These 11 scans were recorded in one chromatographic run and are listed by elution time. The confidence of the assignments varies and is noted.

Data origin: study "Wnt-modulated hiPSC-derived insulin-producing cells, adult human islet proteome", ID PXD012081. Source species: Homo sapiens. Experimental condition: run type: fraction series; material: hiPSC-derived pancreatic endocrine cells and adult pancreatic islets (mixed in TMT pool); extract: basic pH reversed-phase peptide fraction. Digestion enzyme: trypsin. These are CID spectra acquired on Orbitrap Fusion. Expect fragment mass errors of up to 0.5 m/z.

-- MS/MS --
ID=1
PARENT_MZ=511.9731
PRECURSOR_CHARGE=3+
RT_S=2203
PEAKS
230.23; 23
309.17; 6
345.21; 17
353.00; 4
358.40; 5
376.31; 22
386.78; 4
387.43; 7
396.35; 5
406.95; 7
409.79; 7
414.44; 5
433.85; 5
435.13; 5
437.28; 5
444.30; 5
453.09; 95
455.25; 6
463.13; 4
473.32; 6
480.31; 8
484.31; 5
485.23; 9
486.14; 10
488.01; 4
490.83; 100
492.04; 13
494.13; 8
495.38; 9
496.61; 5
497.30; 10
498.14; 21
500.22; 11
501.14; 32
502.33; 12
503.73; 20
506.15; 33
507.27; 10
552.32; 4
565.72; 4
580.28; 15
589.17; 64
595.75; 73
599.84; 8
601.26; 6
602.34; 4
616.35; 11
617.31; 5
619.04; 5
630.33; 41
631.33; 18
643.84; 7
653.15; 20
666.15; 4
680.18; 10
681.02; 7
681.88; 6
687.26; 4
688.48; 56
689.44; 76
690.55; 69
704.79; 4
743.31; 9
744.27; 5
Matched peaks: 376.31 [y1], 396.35 [y5 2+], 453.09 [y6 2+], 595.75 [y9 2+], 345.21 [b1], 501.14 [b3], 630.33 [b4], 743.31 [b5], 580.28 [b9 2+], 616.35 [y3-NH3], 484.31 [b3-NH3], 473.32 [a3], 506.15 [parent-H2O 3+], 502.33 [b3 iso1], 617.31 [y3-NH3 iso1], 631.33 [b4 iso1], 744.27 [b5 iso1]
Call: [TMT6plex]-N[Deamidated]GVELSATRK[TMT6plex] (probable, 95%)
Modifications: a TMT 6/10/11-plex tag on the N-terminus, deamidation on N1 and a TMT 6/10/11-plex tag on K10 | Organism: Homo sapiens | Precursor neutral mass: 1532.897 Da | Order taken from the database: G2-V3, S6-R9

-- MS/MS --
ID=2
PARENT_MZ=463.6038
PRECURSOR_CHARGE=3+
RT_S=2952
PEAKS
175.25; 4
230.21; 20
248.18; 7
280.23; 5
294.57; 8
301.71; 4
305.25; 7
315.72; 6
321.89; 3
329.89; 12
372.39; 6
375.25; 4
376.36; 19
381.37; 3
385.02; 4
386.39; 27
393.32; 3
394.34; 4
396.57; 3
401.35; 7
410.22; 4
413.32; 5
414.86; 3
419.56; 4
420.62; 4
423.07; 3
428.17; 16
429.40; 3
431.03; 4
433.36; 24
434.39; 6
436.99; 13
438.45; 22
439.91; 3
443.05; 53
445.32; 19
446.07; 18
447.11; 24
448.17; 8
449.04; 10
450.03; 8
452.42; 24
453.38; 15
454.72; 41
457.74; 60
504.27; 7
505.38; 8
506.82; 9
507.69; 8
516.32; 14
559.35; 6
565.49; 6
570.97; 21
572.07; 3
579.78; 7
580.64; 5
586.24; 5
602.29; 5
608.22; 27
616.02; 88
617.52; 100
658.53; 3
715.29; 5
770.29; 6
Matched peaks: 175.25 [y1], 505.38 [y4], 602.29 [y5], 301.71 [y5 2+], 658.53 [b2], 329.89 [b2 2+], 443.05 [b4 2+], 506.82 [b5 2+], 608.22 [b7 2+], 457.74 [parent-H2O 3+]
Call: [TMT6plex]-K[TMT6plex]AQ[Deamidated]PQDSR (likely, 75%)
Precursor neutral mass: 1387.790 Da

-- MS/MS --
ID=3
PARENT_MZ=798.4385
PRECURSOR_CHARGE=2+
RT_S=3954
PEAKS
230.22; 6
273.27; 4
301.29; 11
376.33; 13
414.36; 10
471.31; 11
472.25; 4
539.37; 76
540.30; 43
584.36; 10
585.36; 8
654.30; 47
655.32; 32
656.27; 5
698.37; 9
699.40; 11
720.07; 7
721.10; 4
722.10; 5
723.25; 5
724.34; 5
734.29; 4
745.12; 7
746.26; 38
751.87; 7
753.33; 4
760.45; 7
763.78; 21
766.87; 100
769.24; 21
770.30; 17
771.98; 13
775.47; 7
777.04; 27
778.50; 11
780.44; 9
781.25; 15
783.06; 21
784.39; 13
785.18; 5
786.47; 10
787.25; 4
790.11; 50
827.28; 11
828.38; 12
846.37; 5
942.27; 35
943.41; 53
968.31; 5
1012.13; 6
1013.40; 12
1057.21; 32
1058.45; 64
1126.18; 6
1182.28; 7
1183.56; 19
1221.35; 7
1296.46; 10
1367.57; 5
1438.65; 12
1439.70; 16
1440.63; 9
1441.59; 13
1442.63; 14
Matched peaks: 376.33 [y1], 539.37 [y2], 654.30 [y3], 769.24 [y4], 301.29 [b1], 414.36 [b2], 471.31 [b3], 584.36 [b4], 698.37 [b5], 827.28 [b6], 942.27 [b7], 1057.21 [b8], 273.27 [a1], 472.25 [b3 iso1]
Call: [TMT6plex]-ALGLNEN[Deamidated]DYK[TMT6plex] (confident, 98%)
Modifications: a TMT 6/10/11-plex tag on the N-terminus, deamidation on N7 and a TMT 6/10/11-plex tag on K10 | Organism: Homo sapiens | Precursor neutral mass: 1594.862 Da | Order taken from the database: none

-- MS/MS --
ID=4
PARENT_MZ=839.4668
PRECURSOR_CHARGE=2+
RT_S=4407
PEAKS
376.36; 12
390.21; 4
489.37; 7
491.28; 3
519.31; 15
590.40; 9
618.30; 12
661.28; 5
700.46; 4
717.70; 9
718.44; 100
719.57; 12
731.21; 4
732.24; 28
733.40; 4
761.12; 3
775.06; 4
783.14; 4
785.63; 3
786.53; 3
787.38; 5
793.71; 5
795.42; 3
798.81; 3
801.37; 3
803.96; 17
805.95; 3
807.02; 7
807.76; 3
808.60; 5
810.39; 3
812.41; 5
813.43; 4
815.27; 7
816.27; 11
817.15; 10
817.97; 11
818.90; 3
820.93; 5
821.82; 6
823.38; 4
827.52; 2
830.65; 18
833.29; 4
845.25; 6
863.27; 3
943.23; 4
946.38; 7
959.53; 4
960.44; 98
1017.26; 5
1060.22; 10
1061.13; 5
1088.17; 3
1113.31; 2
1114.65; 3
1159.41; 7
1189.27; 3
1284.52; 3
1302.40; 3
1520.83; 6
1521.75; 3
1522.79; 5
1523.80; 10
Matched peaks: 376.36 [y1], 489.37 [y2], 590.40 [y3], 661.28 [y4], 718.44 [y5], 390.21 [b1], 519.31 [b2], 618.30 [b3], 732.24 [b4], 845.25 [b5], 960.44 [b6], 1017.26 [b7], 700.46 [y5-H2O], 827.52 [b5-H2O], 1284.52 [b10-H2O], 491.28 [a2], 830.65 [parent-H2O 2+], 719.57 [y5 iso1], 733.40 [b4 iso1]
Call: [TMT6plex]-C[Carbamidomethyl]EVNIN[Deamidated]GATLK[TMT6plex] (confident, 99%)
Modifications: a TMT 6/10/11-plex tag on the N-terminus, carbamidomethylation on C1, deamidation on N6 and a TMT 6/10/11-plex tag on K11 | Organism: Homo sapiens | Precursor neutral mass: 1676.919 Da | Order taken from the database: none

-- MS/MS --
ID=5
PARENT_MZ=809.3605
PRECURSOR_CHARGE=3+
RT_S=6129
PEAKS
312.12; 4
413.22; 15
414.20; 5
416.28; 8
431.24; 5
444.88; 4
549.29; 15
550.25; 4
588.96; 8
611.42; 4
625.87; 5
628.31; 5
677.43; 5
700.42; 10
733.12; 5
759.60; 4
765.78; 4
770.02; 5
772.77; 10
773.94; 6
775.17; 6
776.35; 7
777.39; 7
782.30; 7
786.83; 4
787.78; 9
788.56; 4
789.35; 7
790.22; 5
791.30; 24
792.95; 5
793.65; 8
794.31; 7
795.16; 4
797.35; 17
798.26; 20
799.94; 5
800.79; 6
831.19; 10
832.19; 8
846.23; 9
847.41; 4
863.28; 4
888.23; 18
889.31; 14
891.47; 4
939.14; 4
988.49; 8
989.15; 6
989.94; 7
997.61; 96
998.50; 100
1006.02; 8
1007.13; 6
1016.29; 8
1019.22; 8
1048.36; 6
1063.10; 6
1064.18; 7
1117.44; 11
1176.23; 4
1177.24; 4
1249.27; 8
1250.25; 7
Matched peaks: 549.29 [y4], 831.19 [y7], 888.23 [y8], 1016.29 [y9], 1176.23 [y10], 588.96 [y10 2+], 628.31 [b4], 775.17 [b5], 1249.27 [b9], 798.26 [b12 2+], 1019.22 [b16 2+], 416.28 [y7 2+ or b2], 846.23 [b6 or b13 2+], 550.25 [y4 iso1], 889.31 [y8 iso1], 1177.24 [y10 iso1], 1250.25 [b9 iso1]
Call: [TMT6plex]-ADPDFAC[Carbamidomethyl]GWC[Carbamidomethyl]QGPGQC[Carbamidomethyl]TLR at M+1 (likely, 65%)
Precursor neutral mass: 2425.060 Da (M+1 peak)

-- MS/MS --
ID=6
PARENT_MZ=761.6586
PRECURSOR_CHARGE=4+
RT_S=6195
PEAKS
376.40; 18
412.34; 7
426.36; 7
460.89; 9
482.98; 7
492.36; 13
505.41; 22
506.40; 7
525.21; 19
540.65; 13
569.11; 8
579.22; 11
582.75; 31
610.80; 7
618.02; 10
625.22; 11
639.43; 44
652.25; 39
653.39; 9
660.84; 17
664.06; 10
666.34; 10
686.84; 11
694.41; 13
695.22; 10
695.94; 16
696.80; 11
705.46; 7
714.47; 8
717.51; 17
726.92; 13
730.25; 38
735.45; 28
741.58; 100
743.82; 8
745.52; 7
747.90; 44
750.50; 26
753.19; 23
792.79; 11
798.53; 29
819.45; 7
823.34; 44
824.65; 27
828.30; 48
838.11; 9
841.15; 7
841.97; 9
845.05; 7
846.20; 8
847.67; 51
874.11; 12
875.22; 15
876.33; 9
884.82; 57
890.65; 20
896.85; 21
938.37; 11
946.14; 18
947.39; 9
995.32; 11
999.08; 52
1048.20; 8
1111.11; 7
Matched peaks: 376.40 [y1], 505.41 [y2], 652.25 [y3], 828.30 [y9 2+], 884.82 [y10 2+], 1111.11 [y14 2+], 579.22 [b3], 694.41 [b4], 823.34 [b5], 412.34 [b5 2+], 460.89 [b6 2+], 582.75 [b8 2+], 874.11 [b11 2+], 938.37 [b12 2+], 995.32 [b13 2+], 666.34 [y12 3+ or a4], 506.40 [y2 iso1], 653.39 [y3 iso1]
Call: [TMT6plex]-HLVDEPQN[Deamidated]LIK[TMT6plex]QNC[Carbamidomethyl]DQFEK[TMT6plex] (possible, 40%) or [TMT6plex]-HLVDEPQ[Deamidated]NLIK[TMT6plex]QNC[Carbamidomethyl]DQFEK[TMT6plex] (possible, 40%) or [TMT6plex]-HLVDEPQNLIK[TMT6plex]QN[Deamidated]C[Carbamidomethyl]DQFEK[TMT6plex] (unlikely, 5%)
Organism: Bos taurus | Precursor neutral mass: 3042.605 Da

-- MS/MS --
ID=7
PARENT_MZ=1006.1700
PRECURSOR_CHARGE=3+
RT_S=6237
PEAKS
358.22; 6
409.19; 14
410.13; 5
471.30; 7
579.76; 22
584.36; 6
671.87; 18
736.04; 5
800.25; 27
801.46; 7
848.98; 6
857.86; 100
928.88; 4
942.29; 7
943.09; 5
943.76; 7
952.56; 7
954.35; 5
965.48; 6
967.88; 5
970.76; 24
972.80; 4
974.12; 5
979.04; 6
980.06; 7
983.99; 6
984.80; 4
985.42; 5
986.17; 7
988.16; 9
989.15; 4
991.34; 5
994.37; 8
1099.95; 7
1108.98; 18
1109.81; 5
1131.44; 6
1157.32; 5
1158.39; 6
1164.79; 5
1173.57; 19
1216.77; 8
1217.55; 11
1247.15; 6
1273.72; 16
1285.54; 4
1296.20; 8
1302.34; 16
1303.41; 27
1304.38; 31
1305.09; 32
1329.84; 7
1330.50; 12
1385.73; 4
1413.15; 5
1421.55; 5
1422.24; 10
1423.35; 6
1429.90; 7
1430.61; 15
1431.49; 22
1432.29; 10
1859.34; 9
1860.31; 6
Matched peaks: 409.19 [y3], 1131.44 [y9], 1302.34 [y11], 1859.34 [y16], 1216.77 [y19 2+], 1273.72 [y20 2+], 1330.50 [y21 2+], 358.22 [b1], 471.30 [b2], 584.36 [b3], 579.76 [b6 2+], 671.87 [b8 2+], 736.04 [b9 2+], 857.86 [b11 2+], 994.37 [b14 2+], 1247.15 [b18 2+], 1305.09 [b19 2+], 1421.55 [b21 2+], 800.25 [y6 or b5], 1108.98 [y17 2+ or b16 2+], 1173.57 [y18 2+ or b17 2+], 410.13 [y3 iso1], 1860.31 [y16 iso1]
Call: [TMT6plex]-QLISEK[TMT6plex]PSQ[Deamidated]EDGNTTEEFDSFR (unlikely, 35%) or [TMT6plex]-QLISEK[TMT6plex]PSQEDGNTTEEFDSFR at M+1 (unlikely, 20%) or [TMT6plex]-QLISEK[TMT6plex]PSQEDGN[Deamidated]TTEEFDSFR (unlikely, 10%)
Precursor neutral mass: 3015.488 Da

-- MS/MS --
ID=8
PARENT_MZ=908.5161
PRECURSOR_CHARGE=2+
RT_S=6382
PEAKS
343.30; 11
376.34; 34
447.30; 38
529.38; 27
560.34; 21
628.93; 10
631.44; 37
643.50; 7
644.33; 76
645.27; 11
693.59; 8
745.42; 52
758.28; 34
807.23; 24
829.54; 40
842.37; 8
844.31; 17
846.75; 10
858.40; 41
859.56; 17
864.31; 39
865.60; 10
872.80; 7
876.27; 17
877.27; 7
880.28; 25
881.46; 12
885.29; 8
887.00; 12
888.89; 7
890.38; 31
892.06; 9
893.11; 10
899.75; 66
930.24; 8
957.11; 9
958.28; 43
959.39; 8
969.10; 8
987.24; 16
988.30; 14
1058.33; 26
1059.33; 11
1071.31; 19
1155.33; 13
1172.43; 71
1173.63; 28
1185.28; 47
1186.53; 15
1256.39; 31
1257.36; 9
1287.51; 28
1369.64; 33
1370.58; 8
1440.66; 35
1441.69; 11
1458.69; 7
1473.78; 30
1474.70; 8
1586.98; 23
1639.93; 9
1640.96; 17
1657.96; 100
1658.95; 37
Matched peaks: 376.34 [y1], 447.30 [y2], 560.34 [y3], 631.44 [y4], 745.42 [y5], 858.40 [y6], 1058.33 [y8], 1172.43 [y9], 1287.51 [y10], 1473.78 [y12], 343.30 [b1], 529.38 [b3], 644.33 [b4], 758.28 [b5], 829.54 [b6], 958.28 [b7], 1071.31 [b8], 1185.28 [b9], 1256.39 [b10], 1369.64 [b11], 1440.66 [b12], 930.24 [a7], 899.75 [parent-H2O 2+], 645.27 [b4 iso1], 859.56 [y6 iso1], 959.39 [b7 iso1], 1059.33 [y8 iso1], 1257.36 [b10 iso1], 1370.58 [b11 iso1], 1441.69 [b12 iso1], 1474.70 [y12 iso1]
Call: [TMT6plex]-LGEN[Deamidated]NAELNALAK[TMT6plex] (likely, 75%) or [TMT6plex]-LGENN[Deamidated]AELNALAK[TMT6plex] (unlikely, 25%)
Organism: Homo sapiens | Precursor neutral mass: 1815.018 Da

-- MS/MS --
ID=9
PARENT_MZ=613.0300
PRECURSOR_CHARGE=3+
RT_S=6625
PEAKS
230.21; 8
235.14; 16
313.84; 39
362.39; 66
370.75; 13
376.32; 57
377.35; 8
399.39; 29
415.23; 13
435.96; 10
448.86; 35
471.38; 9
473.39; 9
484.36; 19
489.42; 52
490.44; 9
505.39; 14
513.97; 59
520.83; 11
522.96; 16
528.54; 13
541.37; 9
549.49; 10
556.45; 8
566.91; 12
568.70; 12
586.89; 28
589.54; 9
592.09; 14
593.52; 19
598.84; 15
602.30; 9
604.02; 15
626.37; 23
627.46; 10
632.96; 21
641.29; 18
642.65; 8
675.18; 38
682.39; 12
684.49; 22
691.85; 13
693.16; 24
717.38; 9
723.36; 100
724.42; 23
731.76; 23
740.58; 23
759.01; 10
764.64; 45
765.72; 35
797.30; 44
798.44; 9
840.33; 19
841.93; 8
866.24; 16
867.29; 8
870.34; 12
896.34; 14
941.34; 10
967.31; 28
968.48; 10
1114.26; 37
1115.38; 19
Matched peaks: 376.32 [y1], 489.42 [y2], 626.37 [y3], 313.84 [y3 2+], 723.36 [y4], 362.39 [y4 2+], 870.34 [y5], 941.34 [y6], 520.83 [y7 2+], 549.49 [y8 2+], 598.84 [y9 2+], 415.23 [b2], 641.29 [b4], 797.30 [b6], 399.39 [b6 2+], 896.34 [b7], 448.86 [b7 2+], 967.31 [b8], 675.18 [b11 2+], 471.38 [y6 2+ or y2-H2O], 484.36 [b8 2+ or a3], 377.35 [y1 iso1], 490.44 [y2 iso1], 627.46 [y3 iso1], 724.42 [y4 iso1], 798.44 [b6 iso1], 968.48 [b8 iso1]
Call: [TMT6plex]-ANPQ[Deamidated]VGVAFPHIK[TMT6plex] (likely, 70%) or [TMT6plex]-AN[Deamidated]PQVGVAFPHIK[TMT6plex] (unlikely, 25%)
Organism: Homo sapiens | Precursor neutral mass: 1836.068 Da

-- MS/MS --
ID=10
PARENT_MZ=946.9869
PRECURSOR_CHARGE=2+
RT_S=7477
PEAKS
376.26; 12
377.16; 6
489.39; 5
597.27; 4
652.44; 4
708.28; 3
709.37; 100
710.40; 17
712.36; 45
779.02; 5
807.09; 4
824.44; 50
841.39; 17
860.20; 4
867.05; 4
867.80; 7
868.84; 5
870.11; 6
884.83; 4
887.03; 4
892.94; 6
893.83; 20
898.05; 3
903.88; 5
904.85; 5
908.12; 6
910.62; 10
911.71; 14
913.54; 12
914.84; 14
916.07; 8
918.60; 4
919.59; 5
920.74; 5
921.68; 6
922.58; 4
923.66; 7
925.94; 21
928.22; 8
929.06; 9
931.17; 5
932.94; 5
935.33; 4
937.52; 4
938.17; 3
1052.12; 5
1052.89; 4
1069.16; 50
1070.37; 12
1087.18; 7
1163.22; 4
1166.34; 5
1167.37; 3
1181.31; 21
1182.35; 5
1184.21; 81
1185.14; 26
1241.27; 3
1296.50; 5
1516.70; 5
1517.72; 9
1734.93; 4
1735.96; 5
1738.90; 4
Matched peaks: 376.26 [y1], 489.39 [y2], 652.44 [y3], 709.37 [y4], 824.44 [y5], 1296.50 [y9], 1516.70 [y11], 377.16 [b1], 597.27 [b3], 712.36 [b4], 841.39 [b5], 1517.72 [b11], 710.40 [y4 iso1]
Call: [TMT6plex]-FGYDEIDN[Deamidated]GYLK[TMT6plex] (confident, 99%)
Modifications: a TMT 6/10/11-plex tag on the N-terminus, deamidation on N8 and a TMT 6/10/11-plex tag on K12 | Organism: Homo sapiens | Precursor neutral mass: 1891.959 Da | Order taken from the database: G2-Y3, I6-D7

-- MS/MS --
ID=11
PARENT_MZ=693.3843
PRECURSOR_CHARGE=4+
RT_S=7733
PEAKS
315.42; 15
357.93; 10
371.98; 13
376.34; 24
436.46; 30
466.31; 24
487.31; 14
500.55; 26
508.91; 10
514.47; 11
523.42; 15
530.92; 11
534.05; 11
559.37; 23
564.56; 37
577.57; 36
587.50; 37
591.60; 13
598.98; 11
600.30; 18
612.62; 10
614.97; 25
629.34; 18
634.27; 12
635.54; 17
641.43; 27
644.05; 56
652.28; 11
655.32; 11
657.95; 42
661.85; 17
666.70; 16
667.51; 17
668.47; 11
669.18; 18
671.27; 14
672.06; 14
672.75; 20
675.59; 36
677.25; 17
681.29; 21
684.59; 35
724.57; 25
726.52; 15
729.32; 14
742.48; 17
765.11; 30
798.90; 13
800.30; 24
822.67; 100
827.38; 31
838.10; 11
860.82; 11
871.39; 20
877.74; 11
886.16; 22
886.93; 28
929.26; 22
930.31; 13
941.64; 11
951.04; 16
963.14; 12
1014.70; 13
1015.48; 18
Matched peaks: 487.31 [y4], 600.30 [y5], 729.32 [y6], 929.26 [y8], 765.11 [y11 2+], 822.67 [y12 2+], 466.31 [b2], 629.34 [b3], 742.48 [b4], 871.39 [b5], 564.56 [b7 2+], 657.95 [b12 3+], 800.30 [y7 or b9 2+], 930.31 [y8 iso1]
Call: [TMT6plex]-VHYLEQQN[Deamidated]K[TMT6plex]EIEAEIQALR (likely, 75%) or [TMT6plex]-VHYLEQ[Deamidated]QNK[TMT6plex]EIEAEIQALR (unlikely, 10%) or [TMT6plex]-VHYLEQQ[Deamidated]NK[TMT6plex]EIEAEIQALR (unlikely, 5%)
Organism: Homo sapiens | Precursor neutral mass: 2769.508 Da